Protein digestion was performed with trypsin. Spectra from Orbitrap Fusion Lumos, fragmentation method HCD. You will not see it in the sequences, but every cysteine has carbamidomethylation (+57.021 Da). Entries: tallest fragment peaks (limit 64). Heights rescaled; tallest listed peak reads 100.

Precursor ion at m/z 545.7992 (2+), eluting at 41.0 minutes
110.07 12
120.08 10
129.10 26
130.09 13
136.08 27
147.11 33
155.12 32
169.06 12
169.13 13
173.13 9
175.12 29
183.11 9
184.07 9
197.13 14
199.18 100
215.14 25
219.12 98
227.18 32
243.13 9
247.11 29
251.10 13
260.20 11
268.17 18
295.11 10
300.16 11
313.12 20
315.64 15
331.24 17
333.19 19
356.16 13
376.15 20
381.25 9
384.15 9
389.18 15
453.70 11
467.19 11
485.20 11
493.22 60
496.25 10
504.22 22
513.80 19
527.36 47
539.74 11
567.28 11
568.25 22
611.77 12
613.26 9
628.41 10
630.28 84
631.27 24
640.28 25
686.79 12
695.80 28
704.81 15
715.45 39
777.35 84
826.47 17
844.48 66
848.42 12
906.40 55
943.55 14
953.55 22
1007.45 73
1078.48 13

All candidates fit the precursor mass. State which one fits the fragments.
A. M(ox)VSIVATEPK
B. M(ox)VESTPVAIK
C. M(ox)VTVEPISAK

Answer: B, M(ox)VESTPVAIK.

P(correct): 99%
Matched peaks: 147.11 y1, 260.20 y2, 331.24 y3, 527.36 y5, 628.41 y6, 715.45 y7, 844.48 y8, 943.55 y9, 247.11 b2, 376.15 b3, 129.10 y1-H2O, 130.09 y1-NH3, 826.47 y8-H2O, 183.11 b2-CH4SO, 219.12 a2, 513.80 parent-CH4SO++, 268.17 int. PVA, 381.25 int. PVAI
Likely also present: ILEGSGATEFHCSAR (3+), giving 175.12 y1, 227.18 b2, 333.19 y3, 493.22 y4, 630.28 y5, 777.35 y6, 906.40 y7, 1007.45 y8, 1078.48 y9